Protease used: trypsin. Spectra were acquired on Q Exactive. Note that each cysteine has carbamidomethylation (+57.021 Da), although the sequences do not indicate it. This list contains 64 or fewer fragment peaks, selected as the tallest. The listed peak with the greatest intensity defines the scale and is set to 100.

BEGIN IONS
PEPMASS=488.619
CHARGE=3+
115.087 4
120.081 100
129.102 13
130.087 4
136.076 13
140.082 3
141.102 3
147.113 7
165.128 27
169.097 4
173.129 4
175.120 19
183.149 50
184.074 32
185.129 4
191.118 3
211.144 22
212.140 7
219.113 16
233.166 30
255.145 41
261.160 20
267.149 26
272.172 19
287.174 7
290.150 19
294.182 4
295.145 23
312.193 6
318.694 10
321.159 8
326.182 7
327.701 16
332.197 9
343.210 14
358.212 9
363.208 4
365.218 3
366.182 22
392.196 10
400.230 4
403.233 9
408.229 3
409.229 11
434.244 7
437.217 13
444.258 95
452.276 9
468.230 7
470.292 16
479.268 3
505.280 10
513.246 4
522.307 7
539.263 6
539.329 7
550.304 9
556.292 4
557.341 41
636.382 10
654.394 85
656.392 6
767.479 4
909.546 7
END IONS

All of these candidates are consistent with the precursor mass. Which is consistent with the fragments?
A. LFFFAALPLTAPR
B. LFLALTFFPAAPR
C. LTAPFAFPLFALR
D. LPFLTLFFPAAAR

A: LFFFAALPLTAPR. Count of matched b and y ions: 11 for A, 4 for B, 1 for C and 3 for D.

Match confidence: confident
Peak annotations: 120.08 -> imm. F; 444.26 -> y4; 654.39 -> y6; 183.15 -> int. LP-CO; 557.34 -> y5; 255.15 -> y2-NH3; 233.17 -> a2; 267.15 -> int. FF-CO; 295.15 -> int. FF; 366.18 -> int. FFA; 211.14 -> int. LP; 261.16 -> b2; 290.15 -> int. FAA; 175.12 -> y1; 272.17 -> y2; 219.11 -> int. FA; 327.70 -> y6++; 343.21 -> y3; 437.22 -> int. FFAA; 318.69 -> y6-H2O++; 636.38 -> y6-H2O; 403.23 -> int. FAAL; 909.55 -> y9; 326.18 -> y3-NH3; 539.33 -> y5-H2O; 312.19 -> int. PLT; 294.18 -> int. PLT-H2O; 185.13 -> int. AL; 169.10 -> int. AP; 767.48 -> y7; 191.12 -> int. FA-CO; 141.10 -> int. AP-CO; 408.23 -> b3